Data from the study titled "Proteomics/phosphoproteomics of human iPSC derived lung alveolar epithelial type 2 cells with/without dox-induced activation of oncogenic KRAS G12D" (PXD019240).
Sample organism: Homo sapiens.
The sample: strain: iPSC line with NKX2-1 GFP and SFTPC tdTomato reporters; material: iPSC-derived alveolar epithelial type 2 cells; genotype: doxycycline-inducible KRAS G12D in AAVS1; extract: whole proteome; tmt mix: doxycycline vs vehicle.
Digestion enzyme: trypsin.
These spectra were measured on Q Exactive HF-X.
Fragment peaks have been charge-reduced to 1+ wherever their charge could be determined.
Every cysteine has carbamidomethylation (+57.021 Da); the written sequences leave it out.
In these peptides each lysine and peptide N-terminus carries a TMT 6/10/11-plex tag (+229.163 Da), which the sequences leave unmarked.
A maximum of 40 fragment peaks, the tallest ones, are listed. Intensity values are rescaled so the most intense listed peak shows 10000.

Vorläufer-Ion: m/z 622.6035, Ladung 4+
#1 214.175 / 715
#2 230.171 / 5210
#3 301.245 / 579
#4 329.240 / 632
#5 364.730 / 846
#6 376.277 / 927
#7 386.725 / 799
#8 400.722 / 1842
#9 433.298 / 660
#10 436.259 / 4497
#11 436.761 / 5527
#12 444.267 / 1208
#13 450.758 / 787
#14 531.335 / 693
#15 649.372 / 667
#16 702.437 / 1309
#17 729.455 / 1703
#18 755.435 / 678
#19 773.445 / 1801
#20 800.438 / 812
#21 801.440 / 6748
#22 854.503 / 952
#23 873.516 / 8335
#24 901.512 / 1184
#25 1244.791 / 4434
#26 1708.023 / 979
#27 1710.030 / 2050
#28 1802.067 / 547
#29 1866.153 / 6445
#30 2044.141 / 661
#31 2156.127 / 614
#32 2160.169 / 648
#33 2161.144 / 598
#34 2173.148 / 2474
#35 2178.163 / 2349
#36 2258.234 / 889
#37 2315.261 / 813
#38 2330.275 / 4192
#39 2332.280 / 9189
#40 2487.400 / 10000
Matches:
1. VDEEQMKYKSEGK	90%
Precursor mass error: -0.5 ppm
Share of listed intensity explained: 21%
Backbone bonds with an ion: 5 of 12
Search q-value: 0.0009
Order not shown by the fragments: E3-K9, S10-E11
Ions assigned:
230.171	intact tag
301.245	a1
329.240	b1
376.277	y1
433.298	y2
444.267	b2
649.372	y4
2044.141	y11
2487.400	parent